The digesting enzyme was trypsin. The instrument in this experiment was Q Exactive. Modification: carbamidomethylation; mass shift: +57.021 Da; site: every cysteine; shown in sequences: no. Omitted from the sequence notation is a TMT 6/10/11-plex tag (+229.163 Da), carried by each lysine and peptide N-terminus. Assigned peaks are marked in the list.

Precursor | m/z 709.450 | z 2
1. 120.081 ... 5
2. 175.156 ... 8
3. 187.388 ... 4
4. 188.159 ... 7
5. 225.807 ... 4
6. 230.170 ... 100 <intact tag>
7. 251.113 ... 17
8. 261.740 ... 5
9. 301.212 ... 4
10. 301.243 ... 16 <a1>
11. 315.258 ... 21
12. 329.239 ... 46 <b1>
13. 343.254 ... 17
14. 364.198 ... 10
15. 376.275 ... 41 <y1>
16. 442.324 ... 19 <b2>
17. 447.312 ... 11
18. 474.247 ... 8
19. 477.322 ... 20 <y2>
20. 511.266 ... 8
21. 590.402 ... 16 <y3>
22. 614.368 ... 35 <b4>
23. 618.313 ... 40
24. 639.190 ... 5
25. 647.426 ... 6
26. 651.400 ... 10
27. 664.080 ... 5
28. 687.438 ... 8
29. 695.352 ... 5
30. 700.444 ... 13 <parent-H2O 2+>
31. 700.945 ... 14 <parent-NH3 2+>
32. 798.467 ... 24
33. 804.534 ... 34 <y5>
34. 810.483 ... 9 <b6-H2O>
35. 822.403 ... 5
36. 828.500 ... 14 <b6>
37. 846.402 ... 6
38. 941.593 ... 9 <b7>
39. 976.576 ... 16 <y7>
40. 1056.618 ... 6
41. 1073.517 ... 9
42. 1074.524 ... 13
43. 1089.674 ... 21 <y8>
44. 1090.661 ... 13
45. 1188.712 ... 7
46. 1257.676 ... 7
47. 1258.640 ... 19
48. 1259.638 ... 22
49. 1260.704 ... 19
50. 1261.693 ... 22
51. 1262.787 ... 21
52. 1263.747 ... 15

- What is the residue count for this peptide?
  Length: 9 residues.

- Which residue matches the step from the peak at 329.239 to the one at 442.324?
  The step is 113.085; leucine or isoleucine (L/I) has residue mass 113.084 and matches it.

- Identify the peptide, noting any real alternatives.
  - VLGDTLLTK (firm)

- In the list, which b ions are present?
  b1, b2, b4, b6 and b7.

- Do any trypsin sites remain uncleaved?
  There are none.

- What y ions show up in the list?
  y1, y2, y3, y5, y7 and y8.

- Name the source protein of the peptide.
  1-phosphatidylinositol 4,5-bisphosphate phosphodiesterase gamma-1 (Plcg1, Q62077), residues 432 to 440.